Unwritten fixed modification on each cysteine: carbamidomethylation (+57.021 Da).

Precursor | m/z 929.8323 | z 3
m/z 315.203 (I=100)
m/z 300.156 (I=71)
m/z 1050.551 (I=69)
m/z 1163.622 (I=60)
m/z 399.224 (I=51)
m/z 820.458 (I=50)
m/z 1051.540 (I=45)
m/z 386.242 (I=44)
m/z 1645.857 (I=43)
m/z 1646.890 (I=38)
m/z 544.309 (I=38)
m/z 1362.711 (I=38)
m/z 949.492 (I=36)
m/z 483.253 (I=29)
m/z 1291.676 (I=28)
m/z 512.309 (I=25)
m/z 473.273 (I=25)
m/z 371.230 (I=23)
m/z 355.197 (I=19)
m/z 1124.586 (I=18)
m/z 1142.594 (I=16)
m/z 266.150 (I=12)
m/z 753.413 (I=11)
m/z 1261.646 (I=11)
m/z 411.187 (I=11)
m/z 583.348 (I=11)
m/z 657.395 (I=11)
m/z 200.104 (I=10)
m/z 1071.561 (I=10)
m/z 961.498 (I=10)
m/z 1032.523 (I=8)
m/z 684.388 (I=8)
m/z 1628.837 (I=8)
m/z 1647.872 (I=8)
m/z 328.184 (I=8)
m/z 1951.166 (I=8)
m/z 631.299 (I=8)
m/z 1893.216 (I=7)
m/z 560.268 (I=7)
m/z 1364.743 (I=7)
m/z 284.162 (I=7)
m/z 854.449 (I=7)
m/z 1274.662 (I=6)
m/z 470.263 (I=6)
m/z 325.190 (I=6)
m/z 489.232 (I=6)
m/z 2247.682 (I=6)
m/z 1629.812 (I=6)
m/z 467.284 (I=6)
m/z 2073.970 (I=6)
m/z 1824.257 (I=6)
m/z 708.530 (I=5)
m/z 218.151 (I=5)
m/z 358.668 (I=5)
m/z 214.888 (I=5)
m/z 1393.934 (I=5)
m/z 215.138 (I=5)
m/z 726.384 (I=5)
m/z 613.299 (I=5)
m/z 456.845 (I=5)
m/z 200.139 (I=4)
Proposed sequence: ALDVLATSTQAAPSVAQLTEYLASAPAK - firm
Modified residues: none | Formula: C123H203N31O42 | Precursor mass error: +1.7 ppm | Intensity explained: 79% | Organism: Verticillium dahliae | Measured neutral mass: 2786.475 Da | Residues whose order the peaks leave open: A1-D3, S8-A11, P13-V15, A27-K28
Peak labels: y3 (315.203) | b3 (300.156) | y10 (1050.551) | y11 (1163.622) | b4 (399.224) | y8 (820.458) | y4 (386.242) | y16 (1645.857) | y6 (544.309) | y13 (1362.711) | y9 (949.492) | PSVAQ internal (483.253) | y12 (1291.676) | b5 (512.309) | y5 (473.273) | a4 (371.230) | APSV internal (355.197) | b12-H2O (1124.586) | b12 (1142.594) | PSV-H2O internal (266.150) | b8-H2O (753.413) | b6 (583.348) | y7 (657.395) | QA internal (200.104) | b11 (1071.561) | y10-H2O (1032.523) | b7 (684.388) | y16-NH3 (1628.837) | LDV internal (328.184) | PSV internal (284.162) | b9-H2O (854.449) | y12-NH3 (1274.662) | y2 (218.151) | LT internal (215.138) | y2-H2O (200.139)

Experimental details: The biological material was derived from Verticillium dahliae JR2. The sample: strain: JR2; material: mycelium; medium: potato dextrose medium; time: 72 h growth; extract: GFP-Trap affinity pull-down. Digested with trypsin. The data come from Q Exactive HF. Multiply charged fragments may be listed at their singly charged m/z, since the data were charge-deconvoluted.